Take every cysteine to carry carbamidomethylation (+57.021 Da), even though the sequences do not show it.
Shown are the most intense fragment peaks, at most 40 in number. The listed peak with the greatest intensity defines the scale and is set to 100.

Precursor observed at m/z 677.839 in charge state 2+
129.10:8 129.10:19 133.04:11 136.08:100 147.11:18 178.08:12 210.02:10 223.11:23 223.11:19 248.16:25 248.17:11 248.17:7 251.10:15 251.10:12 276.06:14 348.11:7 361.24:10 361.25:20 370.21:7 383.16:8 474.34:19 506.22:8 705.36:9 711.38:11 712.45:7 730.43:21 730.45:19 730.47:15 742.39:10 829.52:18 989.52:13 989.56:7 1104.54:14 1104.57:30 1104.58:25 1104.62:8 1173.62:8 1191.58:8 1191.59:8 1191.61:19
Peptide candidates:
#1 YSDCVQQLLTK - 0.99
Matched intensity: 54%; Bond coverage: 9 of 10; Order taken from the database: none
Marked peaks: Y immonium at 136.08, y9 at 1104.57, y2 at 248.16, a2 at 223.11, y10 at 1191.61, y6 at 730.45, y4 at 474.34, y1-H2O at 129.10, y7 at 829.52, y1 at 147.11, b2 at 251.10, C(cam) immonium at 133.04, y3 at 361.24, y8 at 989.56, y6-H2O at 712.45, internal QQL at 370.21

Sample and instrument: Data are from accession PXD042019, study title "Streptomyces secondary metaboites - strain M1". The sample was prepared from Streptomyces globisporus. Digestion: trypsin. The peptides were measured on TripleTOF 5600.